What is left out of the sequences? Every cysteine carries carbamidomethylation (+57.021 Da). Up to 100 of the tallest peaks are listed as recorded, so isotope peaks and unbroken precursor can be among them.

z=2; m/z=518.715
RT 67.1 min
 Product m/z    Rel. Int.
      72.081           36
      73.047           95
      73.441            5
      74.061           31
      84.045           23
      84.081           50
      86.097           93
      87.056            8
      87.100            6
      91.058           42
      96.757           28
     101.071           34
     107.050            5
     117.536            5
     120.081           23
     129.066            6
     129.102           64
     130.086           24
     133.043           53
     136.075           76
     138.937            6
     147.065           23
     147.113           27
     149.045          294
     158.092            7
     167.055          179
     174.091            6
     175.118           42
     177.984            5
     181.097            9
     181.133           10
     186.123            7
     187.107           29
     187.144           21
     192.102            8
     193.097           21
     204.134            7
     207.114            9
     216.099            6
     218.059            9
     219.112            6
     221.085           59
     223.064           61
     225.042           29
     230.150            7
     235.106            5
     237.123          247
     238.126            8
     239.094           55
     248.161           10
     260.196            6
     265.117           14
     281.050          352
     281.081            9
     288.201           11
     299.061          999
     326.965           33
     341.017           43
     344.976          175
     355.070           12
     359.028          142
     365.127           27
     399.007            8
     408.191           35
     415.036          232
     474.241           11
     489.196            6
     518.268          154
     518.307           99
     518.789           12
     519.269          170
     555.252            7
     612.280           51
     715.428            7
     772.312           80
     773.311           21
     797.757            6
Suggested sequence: TYCGFCTK
Posterior probability: 0.99
PTMs: only the fixed ones | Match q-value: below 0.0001 | Protein match: Glutaredoxin domain-containing protein (TRIADDRAFT_25696, B3RWG2)
Assigned peaks: 237.123 -> a2; 772.312 -> y6; 136.075 -> imm. Y; 129.102 -> y1-H2O; 133.043 -> imm. C(cam); 612.280 -> y5; 84.081 -> imm. K-NH3; 408.191 -> y3; 74.061 -> a1; 147.113 -> y1; 130.086 -> y1-NH3; 120.081 -> imm. F; 773.311 -> y6 M+1; 265.117 -> b2; 248.161 -> y2; 238.126 -> a2 M+1; 230.150 -> y2-H2O

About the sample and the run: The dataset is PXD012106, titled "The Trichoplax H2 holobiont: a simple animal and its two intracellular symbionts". Sampled organism(s): Trichoplax sp. H2. FASP digestion of pooled Trichoplax (10 or 30 animals), 0.8-3 ug peptide, nanoLC 75 cm C18 column with 460 min gradient, Q Exactive Plus. Conditions of this sample: material: whole animals. Cleaved with trypsin. The data were collected using HCD fragmentation.